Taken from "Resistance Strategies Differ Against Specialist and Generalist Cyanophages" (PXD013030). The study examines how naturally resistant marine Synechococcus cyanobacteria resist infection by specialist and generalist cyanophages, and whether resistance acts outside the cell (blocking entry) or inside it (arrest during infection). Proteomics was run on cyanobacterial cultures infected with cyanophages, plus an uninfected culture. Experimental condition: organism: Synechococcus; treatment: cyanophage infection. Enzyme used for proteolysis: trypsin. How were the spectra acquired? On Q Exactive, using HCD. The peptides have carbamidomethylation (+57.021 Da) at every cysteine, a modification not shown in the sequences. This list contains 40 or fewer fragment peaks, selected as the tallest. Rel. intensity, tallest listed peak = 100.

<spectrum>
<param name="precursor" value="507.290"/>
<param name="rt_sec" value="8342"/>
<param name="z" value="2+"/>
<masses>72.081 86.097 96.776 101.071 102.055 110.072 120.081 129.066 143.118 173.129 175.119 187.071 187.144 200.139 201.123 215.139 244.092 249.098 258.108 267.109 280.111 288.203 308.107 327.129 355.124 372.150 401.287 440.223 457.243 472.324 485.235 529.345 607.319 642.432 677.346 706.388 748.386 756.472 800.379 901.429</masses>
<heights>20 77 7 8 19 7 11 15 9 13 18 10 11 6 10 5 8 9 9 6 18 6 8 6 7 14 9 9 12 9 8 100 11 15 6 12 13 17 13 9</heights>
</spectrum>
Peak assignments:
86.097,imm L/I
101.071,a_2
102.055,imm E
129.066,b_2
175.119,y_1
187.071,internal-GE
244.092,internal-EN
258.108,b_3
288.203,y_2
355.124,b_4-NH3
372.150,b_4
401.287,y_3
457.243,a_5
472.324,y_4
485.235,b_5
529.345,y_5
642.432,y_6
756.472,y_7
Peptide matches: {"AGENIGALLR": "very high"}
Calculated monoisotopic mass: 1012.5665 Da | Share of listed intensity explained: 63% | Bond coverage: 8 of 9 | Measured neutral mass: 1012.565 Da | Stretches of unproven order: A1-G2